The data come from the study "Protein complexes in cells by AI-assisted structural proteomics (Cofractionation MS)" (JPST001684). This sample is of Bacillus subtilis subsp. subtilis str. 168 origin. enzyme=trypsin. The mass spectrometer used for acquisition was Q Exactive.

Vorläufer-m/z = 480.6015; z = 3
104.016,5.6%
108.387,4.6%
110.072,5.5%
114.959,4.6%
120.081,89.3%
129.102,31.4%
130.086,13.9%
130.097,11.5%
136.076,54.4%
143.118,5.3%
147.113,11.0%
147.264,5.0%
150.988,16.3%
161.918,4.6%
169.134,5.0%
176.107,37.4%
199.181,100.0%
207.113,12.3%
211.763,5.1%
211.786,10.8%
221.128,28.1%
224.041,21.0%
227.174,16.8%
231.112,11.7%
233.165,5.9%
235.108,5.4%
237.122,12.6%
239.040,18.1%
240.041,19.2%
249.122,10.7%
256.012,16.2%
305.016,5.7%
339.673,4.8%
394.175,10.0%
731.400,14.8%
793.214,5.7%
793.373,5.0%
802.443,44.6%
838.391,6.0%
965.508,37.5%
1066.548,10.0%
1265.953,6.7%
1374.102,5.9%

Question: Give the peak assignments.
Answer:
m/z 147.113: y1 +K
m/z 731.400: y6
m/z 802.443: y7 +A
m/z 965.508: y8 +Y
m/z 1066.548: y9 +T
m/z 227.174: b2 +LI
m/z 129.102: y1-18
m/z 130.086: y1-17
m/z 199.181: a2
m/z 207.113: int YA-28
m/z 221.128: int FT-28
m/z 231.112: int FT-18
m/z 235.108: int YA
m/z 249.122: int FT
m/z 120.081: Imm-F
m/z 136.076: Imm-Y

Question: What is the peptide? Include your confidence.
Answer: LIFTYAGERLEK
Probability: 0.99

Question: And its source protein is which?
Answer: Enoyl-[acyl-carrier-protein] reductase [NADH] FabI (fabI, P54616), residues 36 to 47.

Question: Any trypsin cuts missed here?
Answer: 1 altogether: after R9.

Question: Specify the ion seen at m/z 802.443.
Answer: The annotation at m/z 802.443 is y7, which stands for the last 7 residues (AGERLEK), charge 1+.